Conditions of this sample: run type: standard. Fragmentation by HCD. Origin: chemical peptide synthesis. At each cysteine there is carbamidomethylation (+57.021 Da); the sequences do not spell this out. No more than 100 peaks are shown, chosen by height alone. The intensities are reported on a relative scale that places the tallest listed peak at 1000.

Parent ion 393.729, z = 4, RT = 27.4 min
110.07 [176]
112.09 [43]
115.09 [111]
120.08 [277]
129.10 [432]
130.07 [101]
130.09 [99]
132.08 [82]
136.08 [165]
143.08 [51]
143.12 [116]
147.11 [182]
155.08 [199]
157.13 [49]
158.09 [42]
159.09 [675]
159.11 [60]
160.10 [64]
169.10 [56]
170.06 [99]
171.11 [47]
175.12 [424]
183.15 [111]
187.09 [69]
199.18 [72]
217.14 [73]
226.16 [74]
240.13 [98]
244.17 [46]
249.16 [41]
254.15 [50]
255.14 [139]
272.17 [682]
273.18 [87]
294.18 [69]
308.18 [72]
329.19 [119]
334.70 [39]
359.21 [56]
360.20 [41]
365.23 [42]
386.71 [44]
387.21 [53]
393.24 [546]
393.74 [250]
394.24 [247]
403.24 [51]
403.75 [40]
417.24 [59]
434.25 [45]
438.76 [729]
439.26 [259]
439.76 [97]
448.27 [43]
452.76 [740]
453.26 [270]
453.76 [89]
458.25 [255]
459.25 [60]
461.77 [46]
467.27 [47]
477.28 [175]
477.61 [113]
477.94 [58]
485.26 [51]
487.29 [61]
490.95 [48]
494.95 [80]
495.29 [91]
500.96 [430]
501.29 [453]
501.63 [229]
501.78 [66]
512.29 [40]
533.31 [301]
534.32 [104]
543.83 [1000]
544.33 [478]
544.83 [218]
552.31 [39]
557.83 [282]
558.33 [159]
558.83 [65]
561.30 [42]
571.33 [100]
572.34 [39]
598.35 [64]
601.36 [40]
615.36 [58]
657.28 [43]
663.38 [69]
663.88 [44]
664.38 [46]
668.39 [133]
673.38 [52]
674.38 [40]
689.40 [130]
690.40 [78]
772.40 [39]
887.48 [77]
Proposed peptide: AASPRRPPAPLWPR (0.99)
Mods: none; Elemental formula: C72H114N24O16; Calculated mass: 1570.8845 Da; Share of listed intensity explained: 42%; Precursor neutral mass: 1570.887 Da; Residues whose order the peaks leave open: P4-R6
Identified fragments: 112.09 [imm R-NH3] | 115.09 [a2] | 143.08 [b2] | 158.09 [y1-NH3] | 159.09 [imm W] | 160.10 [imm W iso1] | 169.10 [internal PA] | 175.12 [y1] | 255.14 [y2-NH3] | 272.17 [y2] | 273.18 [y2 iso1] | 334.70 [y5++] | 360.20 [b7-NH3++] | 417.24 [b8++] | 434.25 [b12+++] | 448.27 [y11+++] | 452.76 [b9++] | 453.26 [b9++ iso1] | 453.76 [b9++ iso2] | 458.25 [y3] | 459.25 [y3 iso1] | 467.27 [y8++] | 477.28 [y12+++] | 477.61 [y12+++ iso1] | 477.94 [y12+++ iso2] | 500.96 [y13+++] | 501.29 [b10++] | 557.83 [b11++] | 558.33 [b11++ iso1] | 558.83 [b11++ iso2] | 571.33 [y4] | 572.34 [y4 iso1] | 663.38 [y11-NH3++] | 663.88 [y11-NH3++ iso1] | 664.38 [y11-NH3++ iso2] | 668.39 [y5] | 887.48 [b9-NH3]